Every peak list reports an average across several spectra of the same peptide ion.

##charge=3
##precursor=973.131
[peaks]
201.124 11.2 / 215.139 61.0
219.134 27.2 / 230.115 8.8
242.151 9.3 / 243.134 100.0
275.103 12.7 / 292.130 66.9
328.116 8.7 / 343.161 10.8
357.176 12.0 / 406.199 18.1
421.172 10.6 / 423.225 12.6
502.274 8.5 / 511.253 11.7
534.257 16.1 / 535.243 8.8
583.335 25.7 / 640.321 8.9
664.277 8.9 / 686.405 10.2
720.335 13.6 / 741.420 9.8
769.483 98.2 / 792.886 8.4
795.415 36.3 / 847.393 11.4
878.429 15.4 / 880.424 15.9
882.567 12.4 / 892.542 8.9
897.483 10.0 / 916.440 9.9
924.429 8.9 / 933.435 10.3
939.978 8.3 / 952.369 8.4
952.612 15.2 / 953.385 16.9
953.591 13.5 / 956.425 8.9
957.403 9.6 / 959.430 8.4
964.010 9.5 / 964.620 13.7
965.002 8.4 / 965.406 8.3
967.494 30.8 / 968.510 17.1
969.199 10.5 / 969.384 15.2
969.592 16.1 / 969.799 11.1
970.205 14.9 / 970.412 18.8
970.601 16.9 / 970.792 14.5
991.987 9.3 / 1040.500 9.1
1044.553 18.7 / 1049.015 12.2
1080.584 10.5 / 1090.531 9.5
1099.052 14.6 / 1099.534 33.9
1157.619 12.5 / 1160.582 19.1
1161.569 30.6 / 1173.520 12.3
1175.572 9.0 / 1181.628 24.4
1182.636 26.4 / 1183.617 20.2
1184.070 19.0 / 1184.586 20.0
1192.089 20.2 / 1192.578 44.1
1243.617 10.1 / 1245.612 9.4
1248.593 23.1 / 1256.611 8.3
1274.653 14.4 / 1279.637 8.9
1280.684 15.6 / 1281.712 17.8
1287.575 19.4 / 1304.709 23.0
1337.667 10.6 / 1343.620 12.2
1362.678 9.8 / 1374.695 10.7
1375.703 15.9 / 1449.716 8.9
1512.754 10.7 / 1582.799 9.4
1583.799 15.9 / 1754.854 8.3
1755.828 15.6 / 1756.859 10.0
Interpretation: LEYQWTNNIGDAHTIGTRPDN(+0.98)GMLSL (confident)
Modifications: deamidation on N21
Molecular formula: C126H193N35O43S
Theoretical neutral mass: 2916.3712 Da
Matched intensity: 35%
Bonds covered: 14 of 25
Protein's organism: Escherichia coli
Stretches of unproven order: L1-E2, N8-I9, G10-D11, G16-R18, P19-L24, S25-L26
Fragment matches: y2 +SL at 219.134, y8 at 847.393, y11 +GTR at 1161.569, y12 +I at 1274.653, y13 +T at 1375.703, y14 +H at 1512.754, y15 +A at 1583.799, y17 +GD at 1755.828, y17(2+) at 878.429, y19(2+) +NI at 991.987, y20(2+) +N at 1049.015, y21(2+) +T at 1099.534, y22(2+) +W at 1192.578, y23(2+) +Q at 1256.611, b2 +LE at 243.134, b3 +Y at 406.199, b4 +Q at 534.257, b5 +W at 720.335, b15 at 1756.859, y2-H2O at 201.124, y5-H2O at 502.274, y20-NH3(2+) at 1040.500, y21-H2O(2+) at 1090.531, y22-NH3(2+) at 1184.070, a2 at 215.139, internal PDN(+0.98) at 328.116, internal IGDA at 357.176, internal EYQ at 421.172, y22-NH3(2+) M+1 at 1184.586

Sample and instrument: The origin of the sample is Escherichia coli. Method used for fragmentation: HCD.